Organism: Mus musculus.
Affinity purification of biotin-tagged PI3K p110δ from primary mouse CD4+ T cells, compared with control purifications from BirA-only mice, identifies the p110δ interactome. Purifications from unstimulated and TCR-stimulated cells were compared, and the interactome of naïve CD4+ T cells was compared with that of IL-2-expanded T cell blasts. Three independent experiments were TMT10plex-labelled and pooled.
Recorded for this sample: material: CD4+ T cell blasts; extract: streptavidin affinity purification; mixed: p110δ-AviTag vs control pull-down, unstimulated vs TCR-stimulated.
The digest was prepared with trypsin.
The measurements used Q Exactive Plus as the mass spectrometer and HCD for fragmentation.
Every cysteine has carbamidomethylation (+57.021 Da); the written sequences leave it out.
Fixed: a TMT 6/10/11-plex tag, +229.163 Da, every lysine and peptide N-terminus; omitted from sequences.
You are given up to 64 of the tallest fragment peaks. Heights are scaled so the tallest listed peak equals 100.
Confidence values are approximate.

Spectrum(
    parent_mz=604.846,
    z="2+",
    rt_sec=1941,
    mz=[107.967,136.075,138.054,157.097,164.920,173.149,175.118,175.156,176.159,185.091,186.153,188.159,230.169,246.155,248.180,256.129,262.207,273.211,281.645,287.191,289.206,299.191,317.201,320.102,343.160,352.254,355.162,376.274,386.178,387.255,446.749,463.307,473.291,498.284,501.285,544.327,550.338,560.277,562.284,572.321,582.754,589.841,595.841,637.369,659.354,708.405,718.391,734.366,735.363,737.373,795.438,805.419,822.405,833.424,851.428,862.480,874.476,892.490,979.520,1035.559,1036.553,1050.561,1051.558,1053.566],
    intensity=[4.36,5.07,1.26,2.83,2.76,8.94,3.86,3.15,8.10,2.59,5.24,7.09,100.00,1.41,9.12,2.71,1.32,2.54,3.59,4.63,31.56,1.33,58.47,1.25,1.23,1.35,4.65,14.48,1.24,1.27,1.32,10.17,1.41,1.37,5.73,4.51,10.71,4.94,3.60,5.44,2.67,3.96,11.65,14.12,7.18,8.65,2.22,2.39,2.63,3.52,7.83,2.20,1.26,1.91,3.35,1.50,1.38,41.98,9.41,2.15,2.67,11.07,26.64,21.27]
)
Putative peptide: SPSASSSK
Confidence: firm
Modifications: only the fixed ones; Theoretical neutral mass: 1207.6814 Da; Matched intensity: 65%; Bonds covered: 7 of 7; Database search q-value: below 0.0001
Matched peaks: 157.097 is internal-PS-28, 185.091 is internal-PS, 230.169 is intact tag, 256.129 is internal-PSA, 289.206 is a1, 317.201 is b1, 343.160 is internal-PSAS, 376.274 is y1, 446.749 is y7^2, 463.307 is y2, 473.291 is a3, 501.285 is b3, 544.327 is a4, 550.338 is y3, 572.321 is b4, 595.841 is precursor-18^2, 637.369 is y4, 659.354 is b5, 708.405 is y5, 795.438 is y6, 805.419 is a7, 833.424 is b7, 874.476 is y7-18, 892.490 is y7